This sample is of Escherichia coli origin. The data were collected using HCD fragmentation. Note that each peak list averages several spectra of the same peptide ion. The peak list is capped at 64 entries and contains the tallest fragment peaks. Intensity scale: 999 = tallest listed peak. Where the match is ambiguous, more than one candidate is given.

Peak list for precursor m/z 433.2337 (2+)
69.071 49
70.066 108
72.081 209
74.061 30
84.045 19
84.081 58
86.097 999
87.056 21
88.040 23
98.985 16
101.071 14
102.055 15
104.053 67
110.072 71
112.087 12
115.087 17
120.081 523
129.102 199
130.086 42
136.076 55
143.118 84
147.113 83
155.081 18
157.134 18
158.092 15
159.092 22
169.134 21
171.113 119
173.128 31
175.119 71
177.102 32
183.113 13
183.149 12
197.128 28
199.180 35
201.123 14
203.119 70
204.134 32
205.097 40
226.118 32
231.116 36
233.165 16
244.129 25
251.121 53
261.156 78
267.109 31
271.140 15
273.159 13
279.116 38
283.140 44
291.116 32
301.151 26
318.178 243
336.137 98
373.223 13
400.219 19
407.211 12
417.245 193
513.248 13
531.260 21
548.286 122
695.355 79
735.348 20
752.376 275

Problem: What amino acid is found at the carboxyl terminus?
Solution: Residue: lysine (K).

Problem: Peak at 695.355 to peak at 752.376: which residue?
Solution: The spacing of 57.021 matches glycine (G), whose residue mass is 57.021.

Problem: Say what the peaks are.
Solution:
mz,ion
147.113,y1
261.156,y2
417.245,y4
695.355,y6
752.376,y7
171.113,b2
318.178,b3
548.286,b5
129.102,y1-H2O
130.086,y1-NH3
244.129,y2-NH3
301.151,y3-NH3
400.219,y4-NH3
531.260,y5-NH3
735.348,y7-NH3
143.118,a2
177.102,internal GF-CO
203.119,internal MV-CO
205.097,internal GF
231.116,internal MV
251.121,internal FM-CO
271.140,internal VGN
279.116,internal FM
336.137,internal GFM
72.081,imm(V)
84.081,imm(K-NH3)
86.097,imm(L/I)
87.056,imm(N)
104.053,imm(M)
120.081,imm(F)

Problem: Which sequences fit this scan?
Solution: IGFMVGNK
Est. probability: 99%

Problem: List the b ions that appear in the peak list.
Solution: b2, b3 and b5.

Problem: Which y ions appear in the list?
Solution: y1, y2, y4, y6 and y7.

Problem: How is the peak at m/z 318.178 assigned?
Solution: The m/z 318.178 peak is b3, meaning the first 3 residues (IGF), charge 1+.

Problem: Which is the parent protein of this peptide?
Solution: Glutamate-pyruvate aminotransferase AlaC (alaC, P77434), residues 253 to 260.